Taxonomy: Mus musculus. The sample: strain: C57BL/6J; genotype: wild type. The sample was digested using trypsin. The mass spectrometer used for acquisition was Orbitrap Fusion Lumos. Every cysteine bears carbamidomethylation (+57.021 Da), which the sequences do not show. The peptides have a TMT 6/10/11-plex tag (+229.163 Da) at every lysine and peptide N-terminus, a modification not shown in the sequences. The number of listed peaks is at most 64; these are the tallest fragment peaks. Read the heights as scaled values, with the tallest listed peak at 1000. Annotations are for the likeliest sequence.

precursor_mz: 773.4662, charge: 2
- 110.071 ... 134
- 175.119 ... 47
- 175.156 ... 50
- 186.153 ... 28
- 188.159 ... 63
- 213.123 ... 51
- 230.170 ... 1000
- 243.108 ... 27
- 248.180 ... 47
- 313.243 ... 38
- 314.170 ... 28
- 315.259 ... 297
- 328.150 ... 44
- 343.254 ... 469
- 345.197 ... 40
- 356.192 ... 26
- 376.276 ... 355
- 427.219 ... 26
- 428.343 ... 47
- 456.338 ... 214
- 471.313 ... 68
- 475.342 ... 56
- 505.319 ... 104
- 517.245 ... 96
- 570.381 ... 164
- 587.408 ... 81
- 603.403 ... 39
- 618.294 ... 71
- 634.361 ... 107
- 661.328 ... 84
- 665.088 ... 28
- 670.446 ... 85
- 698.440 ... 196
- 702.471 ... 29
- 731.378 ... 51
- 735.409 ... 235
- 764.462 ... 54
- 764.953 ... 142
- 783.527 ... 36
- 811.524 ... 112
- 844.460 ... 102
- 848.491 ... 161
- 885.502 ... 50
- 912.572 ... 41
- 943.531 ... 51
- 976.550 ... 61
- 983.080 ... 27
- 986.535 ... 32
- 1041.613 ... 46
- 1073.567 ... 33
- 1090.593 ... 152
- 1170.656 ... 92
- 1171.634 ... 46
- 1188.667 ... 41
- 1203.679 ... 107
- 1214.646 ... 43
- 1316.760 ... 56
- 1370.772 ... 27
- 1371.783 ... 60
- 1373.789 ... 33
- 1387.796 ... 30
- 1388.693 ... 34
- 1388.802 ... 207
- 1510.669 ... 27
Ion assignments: {"376.276": "y1", "505.319": "y2", "634.361": "y3", "735.409": "y4", "848.491": "y5", "976.550": "y6", "1090.593": "y7", "1203.679": "y8", "343.254": "b1", "456.338": "b2", "570.381": "b3", "698.440": "b4", "811.524": "b5", "912.572": "b6", "1041.613": "b7", "1170.656": "b8", "1073.567": "y7-NH3", "315.259": "a1", "428.343": "a2", "670.446": "a4", "783.527": "a5", "764.462": "prec-H2O(2+)", "764.953": "prec-NH3(2+)", "243.108": "int(NQ)", "356.192": "int(INQ)", "230.170": "tag ion"}
Best candidate: LINQLTEEK
Estimated confidence: 0.99
Modified residues: only the fixed ones; Molecular formula: C63[13C]8H122N14[15N]2O21; Share of listed intensity explained: 68%; Bond coverage: 8 of 8; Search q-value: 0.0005; Source protein: A-kinase anchor protein 9 (Akap9, Q70FJ1); Protein positions: 3488-3496; Residues the ladder does not order: none